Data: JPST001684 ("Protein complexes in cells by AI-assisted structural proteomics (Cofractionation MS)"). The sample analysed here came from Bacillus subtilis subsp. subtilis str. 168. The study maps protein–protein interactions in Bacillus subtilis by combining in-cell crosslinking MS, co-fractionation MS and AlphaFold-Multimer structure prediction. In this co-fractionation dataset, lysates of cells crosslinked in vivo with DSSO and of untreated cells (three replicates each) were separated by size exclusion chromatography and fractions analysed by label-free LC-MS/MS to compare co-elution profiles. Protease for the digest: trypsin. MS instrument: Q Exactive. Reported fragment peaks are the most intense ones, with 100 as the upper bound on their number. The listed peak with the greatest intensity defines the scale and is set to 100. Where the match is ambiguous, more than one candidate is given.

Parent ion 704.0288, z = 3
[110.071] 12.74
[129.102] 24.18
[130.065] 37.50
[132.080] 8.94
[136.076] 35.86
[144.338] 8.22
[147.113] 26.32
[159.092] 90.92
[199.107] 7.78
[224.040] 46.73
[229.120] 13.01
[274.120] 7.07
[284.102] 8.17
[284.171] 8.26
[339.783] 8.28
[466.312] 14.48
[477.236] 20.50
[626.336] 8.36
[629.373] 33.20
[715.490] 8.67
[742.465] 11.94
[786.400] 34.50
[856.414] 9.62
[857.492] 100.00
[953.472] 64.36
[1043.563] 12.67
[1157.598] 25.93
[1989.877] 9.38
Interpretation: RVPLYIDWNPETQDVHK 0.99
Explained intensity: 73%
Cleavages seen: 10 of 16
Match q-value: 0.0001
Organism: Bacillus subtilis
Precursor neutral mass: 2109.065 Da
Residues whose order the peaks leave open: R1-L4, E11-T12, Q13-V15
Assigned peaks: y1 at 147.11 | y2 at 284.17 | y5 at 626.34 | y7 at 856.41 | y8 at 953.47 | y8^2 at 477.24 | b4 at 466.31 | b5 at 629.37 | b6 at 742.47 | b7 at 857.49 | b8 at 1043.56 | b9 at 1157.60 | y1-18 at 129.10 | ID internal at 229.12 | imm. H at 110.07 | imm. Y at 136.08 | imm. W at 159.09